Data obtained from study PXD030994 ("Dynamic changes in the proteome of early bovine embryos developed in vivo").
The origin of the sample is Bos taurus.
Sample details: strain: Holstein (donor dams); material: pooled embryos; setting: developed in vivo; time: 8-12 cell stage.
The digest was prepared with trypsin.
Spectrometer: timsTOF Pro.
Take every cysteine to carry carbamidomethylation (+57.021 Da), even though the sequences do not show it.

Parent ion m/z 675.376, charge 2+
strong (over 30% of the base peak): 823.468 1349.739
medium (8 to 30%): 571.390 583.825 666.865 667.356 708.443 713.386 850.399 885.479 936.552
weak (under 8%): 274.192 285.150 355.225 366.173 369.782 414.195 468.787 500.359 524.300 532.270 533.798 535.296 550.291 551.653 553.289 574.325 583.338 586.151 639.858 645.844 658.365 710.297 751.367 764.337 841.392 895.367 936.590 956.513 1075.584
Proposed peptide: ANVELDHAILVR (almost certain, 99%)
Modifications: none; Intensity explained: 68%; Protein: Transducin beta-like protein 2 (TBL2, Q0P5H6); Residues: 132-143; Measured neutral mass: 1348.737 Da
Labelled peaks:
1349.739	precursor
823.468	y7
708.443	y6
571.390	y5
936.552	y8
666.865	precursor-NH3^2
850.399	b8
639.858	y11^2
285.150	b3
500.359	y4
414.195	b4
468.787	y8^2
524.300	y9-H2O^2
366.173	internal LDH
274.192	y2
574.325	y10-NH3^2